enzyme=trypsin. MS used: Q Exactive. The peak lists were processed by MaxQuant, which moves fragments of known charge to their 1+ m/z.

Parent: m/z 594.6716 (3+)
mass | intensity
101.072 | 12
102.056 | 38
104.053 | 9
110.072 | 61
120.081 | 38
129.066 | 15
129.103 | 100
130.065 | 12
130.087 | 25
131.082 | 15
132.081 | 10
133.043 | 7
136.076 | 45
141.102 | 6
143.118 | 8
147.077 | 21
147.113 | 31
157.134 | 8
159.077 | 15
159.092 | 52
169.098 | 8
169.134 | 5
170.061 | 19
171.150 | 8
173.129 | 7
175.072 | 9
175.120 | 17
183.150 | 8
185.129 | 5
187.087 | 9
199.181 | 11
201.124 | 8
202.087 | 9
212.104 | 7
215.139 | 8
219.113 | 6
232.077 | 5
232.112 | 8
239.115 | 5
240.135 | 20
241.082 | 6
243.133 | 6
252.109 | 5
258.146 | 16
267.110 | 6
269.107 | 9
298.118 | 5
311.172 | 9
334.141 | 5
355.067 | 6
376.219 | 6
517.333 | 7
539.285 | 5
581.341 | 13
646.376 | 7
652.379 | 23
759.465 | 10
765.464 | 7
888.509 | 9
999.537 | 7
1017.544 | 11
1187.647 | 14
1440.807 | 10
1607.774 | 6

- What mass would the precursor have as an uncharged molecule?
  Using (m/z − 1.00728) × 3, the mass is 1780.993 Da.

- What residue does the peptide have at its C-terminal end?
  Residue: lysine (K).

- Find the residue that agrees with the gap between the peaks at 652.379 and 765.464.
  The gap amounts to 113.085; the matching residue is leucine or isoleucine (L/I) at residue mass 113.084.

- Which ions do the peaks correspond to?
  y1-H2O 129.10 | immonium E 102.06 | y1 147.11 | y1-NH3 130.09 | b7 652.38 | y2-H2O 258.15 | b6 581.34 | y8 1017.54 | y13 1440.81 | y6 759.47 | y7 888.51 | y8-H2O 999.54 | y4 517.33 | b8 765.46 | y5 646.38

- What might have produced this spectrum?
  KVNPAAALEELEKIEK (confidence 0.99)

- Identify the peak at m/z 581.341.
  m/z 581.341 is identified as b6, representing the first 6 residues (KVNPAA), charge 1+.